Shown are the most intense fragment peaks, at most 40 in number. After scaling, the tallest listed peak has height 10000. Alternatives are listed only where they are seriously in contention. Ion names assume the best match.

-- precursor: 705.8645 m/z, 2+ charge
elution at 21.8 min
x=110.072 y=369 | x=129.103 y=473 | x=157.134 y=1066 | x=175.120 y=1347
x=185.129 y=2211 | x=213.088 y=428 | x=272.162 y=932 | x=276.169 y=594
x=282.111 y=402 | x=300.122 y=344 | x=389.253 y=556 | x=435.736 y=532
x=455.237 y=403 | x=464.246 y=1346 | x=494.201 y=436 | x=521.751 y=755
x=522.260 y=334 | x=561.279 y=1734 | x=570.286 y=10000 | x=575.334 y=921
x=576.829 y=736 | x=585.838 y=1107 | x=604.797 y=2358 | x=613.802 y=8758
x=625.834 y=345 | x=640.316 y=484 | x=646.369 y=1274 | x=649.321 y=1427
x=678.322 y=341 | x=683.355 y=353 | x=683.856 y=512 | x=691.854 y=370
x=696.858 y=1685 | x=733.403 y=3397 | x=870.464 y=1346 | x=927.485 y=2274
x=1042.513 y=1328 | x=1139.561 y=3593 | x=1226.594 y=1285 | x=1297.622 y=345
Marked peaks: y1+ (175.120), y2+ (276.169), y3+ (389.253), y4+ (575.334), y5+ (646.369), y6+ (733.403), y7+ (870.464), y7++ (435.736), y8+ (927.485), y8++ (464.246), y9+ (1042.513), y10+ (1139.561), y10++ (570.286), y11+ (1226.594), y11++ (613.802), y12++ (649.321), b2+ (185.129), b3+ (272.162), b7+ (678.322), y8-H2O++ (455.237), y10-H2O++ (561.279), y11-H2O++ (604.797), y12-H2O++ (640.316), a2+ (157.134), precursor-H2O++ (696.858), int(PD) (213.088), int(SPD-H2O) (282.111), int(SPD) (300.122), int(PDGHS) (494.201), immonium H (110.072)
Call: LASPDGHSAWLTR
Match confidence: secure, 99%
Modified residues: none
Elemental formula: C62H95N19O19
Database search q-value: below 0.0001
Precursor neutral mass: 1409.714 Da
Order not shown by the fragments: none

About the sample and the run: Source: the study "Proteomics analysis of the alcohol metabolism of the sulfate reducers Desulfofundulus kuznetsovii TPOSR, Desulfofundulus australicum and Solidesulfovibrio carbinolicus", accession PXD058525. Protein cleavage by trypsin. Fragmentation was carried out by HCD, with Orbitrap Exploris 480 as the instrument.